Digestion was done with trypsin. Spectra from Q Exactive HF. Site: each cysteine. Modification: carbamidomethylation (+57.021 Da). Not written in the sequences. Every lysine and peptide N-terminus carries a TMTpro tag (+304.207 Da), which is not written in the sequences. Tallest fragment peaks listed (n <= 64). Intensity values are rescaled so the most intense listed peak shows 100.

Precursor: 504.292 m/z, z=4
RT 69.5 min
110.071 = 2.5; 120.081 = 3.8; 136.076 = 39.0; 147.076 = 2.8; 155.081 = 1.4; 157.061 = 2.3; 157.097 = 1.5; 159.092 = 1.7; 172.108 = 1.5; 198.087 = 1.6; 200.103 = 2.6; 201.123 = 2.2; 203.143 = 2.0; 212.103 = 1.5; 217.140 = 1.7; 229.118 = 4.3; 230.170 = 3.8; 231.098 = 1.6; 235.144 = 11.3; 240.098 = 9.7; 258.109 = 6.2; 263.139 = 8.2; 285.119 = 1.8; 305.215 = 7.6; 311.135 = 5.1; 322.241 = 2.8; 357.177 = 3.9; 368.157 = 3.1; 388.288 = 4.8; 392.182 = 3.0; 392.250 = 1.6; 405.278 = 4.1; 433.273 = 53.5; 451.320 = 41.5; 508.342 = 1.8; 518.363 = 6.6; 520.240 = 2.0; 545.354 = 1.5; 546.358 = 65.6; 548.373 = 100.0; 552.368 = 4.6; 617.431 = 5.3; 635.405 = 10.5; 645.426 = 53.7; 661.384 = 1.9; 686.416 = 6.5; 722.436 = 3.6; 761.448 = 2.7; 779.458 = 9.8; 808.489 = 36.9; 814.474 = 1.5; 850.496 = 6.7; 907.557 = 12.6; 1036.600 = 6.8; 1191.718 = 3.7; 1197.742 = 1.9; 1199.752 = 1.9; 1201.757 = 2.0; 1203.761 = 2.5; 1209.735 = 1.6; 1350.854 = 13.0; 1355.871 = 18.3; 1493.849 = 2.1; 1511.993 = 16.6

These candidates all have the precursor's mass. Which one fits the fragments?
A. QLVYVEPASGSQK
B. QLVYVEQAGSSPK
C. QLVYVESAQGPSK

B fits best.

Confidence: 99%
Peak annotations: {"y_1 +K": 451.320, "y_2 +P": 548.373, "y_3 +S": 635.405, "y_4 +S": 722.436, "y_5 +G": 779.458, "y_6 +A": 850.496, "b_1 +Q": 433.273, "b_2 +L": 546.358, "b_3 +V": 645.426, "b_4 +Y": 808.489, "b_5 +V": 907.557, "b_6 +E": 1036.600, "y_5-H2O": 761.448, "a_1": 405.278, "a_2": 518.363, "a_3": 617.431, "QA-CO internal": 172.108, "QA internal": 200.103, "VE-CO internal": 201.123, "VE internal": 229.118, "VY-CO internal": 235.144, "EQ-H2O internal": 240.098, "EQ internal": 258.109, "VY internal": 263.139, "VEQ internal": 357.177, "YVE internal": 392.182, "YVEQ internal": 520.240, "immonium Y": 136.076, "tag ion": 305.215}